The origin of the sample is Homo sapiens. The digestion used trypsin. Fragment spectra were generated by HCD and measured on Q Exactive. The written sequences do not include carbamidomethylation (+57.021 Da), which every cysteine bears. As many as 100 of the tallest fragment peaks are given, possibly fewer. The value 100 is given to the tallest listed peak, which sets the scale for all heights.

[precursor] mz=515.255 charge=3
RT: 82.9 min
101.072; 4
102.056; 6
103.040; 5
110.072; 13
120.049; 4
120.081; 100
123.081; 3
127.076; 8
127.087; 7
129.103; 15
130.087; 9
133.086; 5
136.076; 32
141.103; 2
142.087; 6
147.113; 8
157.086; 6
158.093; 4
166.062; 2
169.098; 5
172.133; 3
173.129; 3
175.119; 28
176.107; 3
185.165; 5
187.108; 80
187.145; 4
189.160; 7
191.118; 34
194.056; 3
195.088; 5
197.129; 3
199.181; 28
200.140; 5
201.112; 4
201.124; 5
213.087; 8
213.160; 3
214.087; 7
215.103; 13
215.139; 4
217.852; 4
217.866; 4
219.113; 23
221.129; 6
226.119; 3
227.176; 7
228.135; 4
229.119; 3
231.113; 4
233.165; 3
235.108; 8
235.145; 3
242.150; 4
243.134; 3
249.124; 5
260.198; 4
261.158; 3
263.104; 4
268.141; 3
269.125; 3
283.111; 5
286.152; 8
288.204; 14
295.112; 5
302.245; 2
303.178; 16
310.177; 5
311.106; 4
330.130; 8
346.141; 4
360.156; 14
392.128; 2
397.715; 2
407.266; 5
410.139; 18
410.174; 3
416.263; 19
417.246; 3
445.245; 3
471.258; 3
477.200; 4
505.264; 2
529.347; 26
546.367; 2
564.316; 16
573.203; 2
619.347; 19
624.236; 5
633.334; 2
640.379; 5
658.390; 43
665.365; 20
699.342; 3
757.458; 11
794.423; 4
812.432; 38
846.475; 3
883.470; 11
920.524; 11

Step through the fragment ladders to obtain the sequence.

Neutral precursor mass: 1542.743 Da, from m/z 515.255 at charge 3+.

y ladder as read from the C-terminus, with water plus a proton (19.018) as the base:
y1 175.119: +156.101 = R
y2 303.178: +128.059 = Q
y3 416.263: +113.085 = L/I
y4 529.347: +113.084 = L/I
y5 658.390: +129.043 = E
y6 757.458: +99.068 = V
y7 920.524: +163.066 = Y
MH+ - last y ion: 623.23 = a gap of unknown composition

b-ion series, N-terminus onward, starting at 1.007 (a proton):
b2 215.103: +214.096 = a gap that fits D + V (order open)
b3 330.130: +115.027 = D
b4 477.200: +147.070 = F
b5 624.236: +147.036 = M(+15.99)

Together the steps give (214.096 Da)DFM[Oxidation]YVELLQR, with each open stretch written as its mass. L stands for leucine or isoleucine, which have the same mass.

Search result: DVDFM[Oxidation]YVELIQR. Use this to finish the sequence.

The gap of 214.096 is DV, calculated 214.095.
Its calculated mass is 1542.739 Da, and the precursor gives 1542.743.

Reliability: 0.99
Fragment annotation: 101.072 (Imm-Q); 102.056 (Imm-E); 120.081 (Imm-F); 136.076 (Imm-Y); 158.093 (y(1)-NH3); 175.119 (y(1)); 187.108 (a(2)); 199.181 (internal-LI-CO); 201.124 (internal-VE-CO); 215.103 (b(2)); 215.139 (internal-EL-CO); 227.176 (internal-LI); 229.119 (internal-VE); 235.108 (internal-DF-CO); 242.150 (internal-IQ); 243.134 (internal-EL); 263.104 (internal-DF); 283.111 (internal-M[Oxidation]Y-CO); 286.152 (y(2)-NH3); 295.112 (internal-FM[Oxidation]); 303.178 (y(2)); 311.106 (internal-M[Oxidation]Y); 330.130 (b(3)); 410.139 (internal-DFM[Oxidation]); 410.174 (internal-M[Oxidation]YV); 416.263 (y(3)); 477.200 (b(4)); 505.264 (internal-YVEL); 529.347 (y(4)); 573.203 (internal-DFM[Oxidation]Y); 624.236 (b(5)); 640.379 (y(5)-H2O); 658.390 (y(5)); 757.458 (y(6)); 920.524 (y(7))
Probable second peptide in the scan: FAFTFELR/2 at m/z 515.77, with 219.113 (b(2)); 288.204 (y(2)); 417.246 (y(3)); 564.316 (y(4)); 665.365 (y(5)); 812.432 (y(6)); 883.470 (y(7))